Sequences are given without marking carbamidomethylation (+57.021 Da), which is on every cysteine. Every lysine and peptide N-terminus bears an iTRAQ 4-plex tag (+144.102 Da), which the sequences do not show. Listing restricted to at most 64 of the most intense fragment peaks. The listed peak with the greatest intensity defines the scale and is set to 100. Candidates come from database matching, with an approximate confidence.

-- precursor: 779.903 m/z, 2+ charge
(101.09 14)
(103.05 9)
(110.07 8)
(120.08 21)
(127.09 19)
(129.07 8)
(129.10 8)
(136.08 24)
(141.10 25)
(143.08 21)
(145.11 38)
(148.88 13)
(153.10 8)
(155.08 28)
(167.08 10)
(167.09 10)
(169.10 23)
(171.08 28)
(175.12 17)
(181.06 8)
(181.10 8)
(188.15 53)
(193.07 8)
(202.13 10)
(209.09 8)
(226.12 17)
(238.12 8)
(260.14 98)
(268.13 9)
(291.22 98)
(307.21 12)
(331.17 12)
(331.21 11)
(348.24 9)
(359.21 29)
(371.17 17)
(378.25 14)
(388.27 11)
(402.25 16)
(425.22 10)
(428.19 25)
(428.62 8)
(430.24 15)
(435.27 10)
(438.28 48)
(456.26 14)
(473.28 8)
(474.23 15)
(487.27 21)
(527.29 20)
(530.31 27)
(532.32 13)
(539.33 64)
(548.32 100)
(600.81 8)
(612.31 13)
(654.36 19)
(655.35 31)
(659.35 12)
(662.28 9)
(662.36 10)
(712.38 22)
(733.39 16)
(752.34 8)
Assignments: y1 +K 291.22 | y2 +F 438.28 | y3 +T 539.33 | y4 +D 654.36 | y9^2+ 600.81 | b1 +D 260.14 | b2 +V 359.21 | b3 +P 456.26 | b4 +A 527.29 | a2 331.21 | internal PAYSQD 662.28 | F immonium 120.08 | Y immonium 136.08 | cleaved tag 145.11
Peptide: DVPAYSQDTFK (0.99)
Modifications: only the fixed ones
Calculated mass: 1557.7919 Da
Matched intensity: 38%
Backbone bonds with an ion: 8 of 10
Organism: Homo sapiens
Neutral mass: 1557.791 Da
Order taken from the database: Y5-Q7

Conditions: The sample is from Homo sapiens. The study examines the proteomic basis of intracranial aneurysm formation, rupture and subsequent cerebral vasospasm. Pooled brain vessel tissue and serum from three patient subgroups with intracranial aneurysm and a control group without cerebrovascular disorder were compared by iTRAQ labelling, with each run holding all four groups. The sample: material: brain vessel tissue; groups in itraq mix: control and three intracranial aneurysm subgroups (pooled). enzyme=trypsin. Setup: LTQ Orbitrap, HCD.